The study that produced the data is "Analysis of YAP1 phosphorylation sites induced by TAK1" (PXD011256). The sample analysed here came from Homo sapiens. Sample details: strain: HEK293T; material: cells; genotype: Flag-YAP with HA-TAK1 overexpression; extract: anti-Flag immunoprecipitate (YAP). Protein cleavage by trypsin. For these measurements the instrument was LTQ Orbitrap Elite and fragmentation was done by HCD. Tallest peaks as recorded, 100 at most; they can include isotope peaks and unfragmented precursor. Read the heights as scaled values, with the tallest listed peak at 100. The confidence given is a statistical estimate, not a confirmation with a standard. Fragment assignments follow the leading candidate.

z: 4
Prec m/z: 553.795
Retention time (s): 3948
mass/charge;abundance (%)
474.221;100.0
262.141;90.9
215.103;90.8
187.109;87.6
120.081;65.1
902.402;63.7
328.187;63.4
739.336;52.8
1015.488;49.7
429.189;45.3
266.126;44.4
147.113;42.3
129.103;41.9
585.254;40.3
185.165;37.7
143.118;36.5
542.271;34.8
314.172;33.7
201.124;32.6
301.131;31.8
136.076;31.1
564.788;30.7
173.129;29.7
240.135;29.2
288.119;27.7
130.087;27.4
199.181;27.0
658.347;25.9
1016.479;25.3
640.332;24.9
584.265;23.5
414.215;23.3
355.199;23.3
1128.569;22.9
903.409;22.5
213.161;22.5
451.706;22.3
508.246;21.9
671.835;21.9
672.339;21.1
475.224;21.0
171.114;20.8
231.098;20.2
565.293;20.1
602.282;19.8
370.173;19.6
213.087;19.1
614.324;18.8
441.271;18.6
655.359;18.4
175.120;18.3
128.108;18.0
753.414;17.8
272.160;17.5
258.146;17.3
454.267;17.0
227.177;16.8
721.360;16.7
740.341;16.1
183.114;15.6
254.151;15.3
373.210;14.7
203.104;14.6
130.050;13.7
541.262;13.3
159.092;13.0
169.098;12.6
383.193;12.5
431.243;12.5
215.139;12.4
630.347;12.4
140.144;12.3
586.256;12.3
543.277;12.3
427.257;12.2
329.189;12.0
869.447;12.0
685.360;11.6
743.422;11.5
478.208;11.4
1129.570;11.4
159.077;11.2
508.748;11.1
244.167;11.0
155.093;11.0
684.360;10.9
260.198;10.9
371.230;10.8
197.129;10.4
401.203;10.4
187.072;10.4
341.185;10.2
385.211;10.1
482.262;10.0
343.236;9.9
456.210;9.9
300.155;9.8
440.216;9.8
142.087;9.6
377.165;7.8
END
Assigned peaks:
129.103: y1-18
130.087: y1-17
136.076: Y immonium
143.118: internal GL-28
147.113: y1
159.077: internal TG
171.114: internal GL
173.129: a2
183.114: b2-18
185.165: internal LV-28
187.072: internal EG
187.109: internal VD-28
197.129: internal LT-18
199.181: internal IL-28
201.124: b2
203.104: internal TE-28
213.087: internal PD
213.161: internal LV
215.103: internal VD
215.139: internal LT
227.177: internal IL
231.098: internal TE
240.135: b3-18
254.151: internal TGL-18
258.146: b3
262.141: y2
266.126: internal HQ
272.160: internal TGL
288.119: internal TEG
300.155: internal EGL
301.131: internal YH
314.172: internal VDV
328.187: internal LVD
329.189: internal LVD iso1
343.236: a4
370.173: y6^2+
371.230: b4
373.210: internal TGLT
377.165: y3
385.211: internal GLVD
401.203: internal GLTE
414.215: internal LYH
427.257: internal LVDV
429.189: internal YHQ
441.271: internal DVIL
451.706: y7^2+
454.267: b5-18
456.210: y4-18
474.221: y4
475.224: y4 iso1
478.208: internal HQPD
508.246: y8^2+
508.748: y8^2+ iso1
542.271: internal LYHQ
543.277: internal LYHQ iso1
564.788: y9^2+
565.293: y9^2+ iso1
584.265: y5-18
585.254: y5-17
586.256: y5-17 iso1
602.282: y5
614.324: y10^2+
630.347: a7
640.332: b7-18
658.347: b7
671.835: y11^2+
672.339: y11^2+ iso1
739.336: y6
740.341: y6 iso1
753.414: b8-18
902.402: y7
903.409: y7 iso1
1015.488: y8
1128.569: y9
1129.570: y9 iso1
Possible peptides:
- VTGLTEGLVDVILYHQPDDK (firm)
Chemical formula: C99H158N24O33
Calculated monoisotopic mass: 2211.1423 Da
Intensity explained: 84%
Bond coverage: 15 of 19
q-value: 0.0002
From protein: Isoform 2 of Heterogeneous nuclear ribonucleoprotein R (HNRNPR, O43390-2)
Residues: 269-288